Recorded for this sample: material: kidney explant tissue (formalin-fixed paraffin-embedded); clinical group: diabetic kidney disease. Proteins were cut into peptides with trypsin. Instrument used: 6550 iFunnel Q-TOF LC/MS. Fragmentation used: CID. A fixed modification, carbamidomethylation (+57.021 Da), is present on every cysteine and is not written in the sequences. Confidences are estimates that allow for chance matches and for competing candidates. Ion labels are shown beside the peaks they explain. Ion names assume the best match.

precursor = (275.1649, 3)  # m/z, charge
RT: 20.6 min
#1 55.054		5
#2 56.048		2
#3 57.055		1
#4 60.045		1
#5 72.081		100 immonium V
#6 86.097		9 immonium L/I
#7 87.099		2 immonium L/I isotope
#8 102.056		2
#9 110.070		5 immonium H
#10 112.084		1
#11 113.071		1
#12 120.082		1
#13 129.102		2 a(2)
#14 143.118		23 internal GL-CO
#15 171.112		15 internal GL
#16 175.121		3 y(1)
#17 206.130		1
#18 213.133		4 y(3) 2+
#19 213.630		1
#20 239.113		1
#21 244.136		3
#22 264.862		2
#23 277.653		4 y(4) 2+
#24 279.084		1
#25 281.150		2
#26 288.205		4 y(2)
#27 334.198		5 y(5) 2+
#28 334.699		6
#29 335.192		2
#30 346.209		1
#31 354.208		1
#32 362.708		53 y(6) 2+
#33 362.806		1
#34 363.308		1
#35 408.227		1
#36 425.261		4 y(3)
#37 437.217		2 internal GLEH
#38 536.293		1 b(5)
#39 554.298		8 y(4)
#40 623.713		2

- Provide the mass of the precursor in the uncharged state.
  822.473 Da, calculated as (m/z − 1.00728) × 3.

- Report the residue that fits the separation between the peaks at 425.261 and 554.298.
  The residue mass of glutamate (E) is 129.043, which matches the gap of 129.037.

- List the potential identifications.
  1. VGLEHLR: confident

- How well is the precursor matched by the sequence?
  That is an error of +2.0 ppm, since the calculated m/z is 275.1643.

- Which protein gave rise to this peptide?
  Collagen alpha-3(VI) chain (COL6A3, P12111), residues 1721 to 1727.

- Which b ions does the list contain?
  b5.

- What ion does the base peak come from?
  At m/z 72.081 the ion is immonium V, which denotes the immonium ion of valine.